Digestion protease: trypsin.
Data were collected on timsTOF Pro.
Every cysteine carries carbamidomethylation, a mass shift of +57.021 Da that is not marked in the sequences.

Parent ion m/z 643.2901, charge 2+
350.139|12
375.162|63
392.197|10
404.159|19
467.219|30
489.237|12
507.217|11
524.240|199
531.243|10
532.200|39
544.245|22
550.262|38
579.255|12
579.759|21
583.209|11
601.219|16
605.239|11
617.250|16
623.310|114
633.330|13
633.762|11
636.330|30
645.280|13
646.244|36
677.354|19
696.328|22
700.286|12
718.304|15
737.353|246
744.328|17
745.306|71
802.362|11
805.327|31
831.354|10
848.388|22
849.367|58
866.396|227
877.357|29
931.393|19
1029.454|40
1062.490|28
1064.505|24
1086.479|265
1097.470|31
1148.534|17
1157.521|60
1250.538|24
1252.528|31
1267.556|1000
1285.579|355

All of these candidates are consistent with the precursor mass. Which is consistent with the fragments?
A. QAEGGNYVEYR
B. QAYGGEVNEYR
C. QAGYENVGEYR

(C)
Matched b and y ions stand at 4 for A, 5 for B and 9 for C.

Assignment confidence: 0.99
Fragment matches: 1285.579 -> precursor | 1086.479 -> y9 | 737.353 -> y6 | 866.396 -> y7 | 524.240 -> y4 | 623.310 -> y5 | 745.306 -> b7-NH3 | 1157.521 -> y10 | 849.367 -> y7-NH3 | 1029.454 -> y8 | 532.200 -> b5-NH3 | 646.244 -> b6-NH3 | 467.219 -> y3 | 848.388 -> y7-H2O | 744.328 -> b7-H2O | 579.255 -> y10++ | 507.217 -> y4-NH3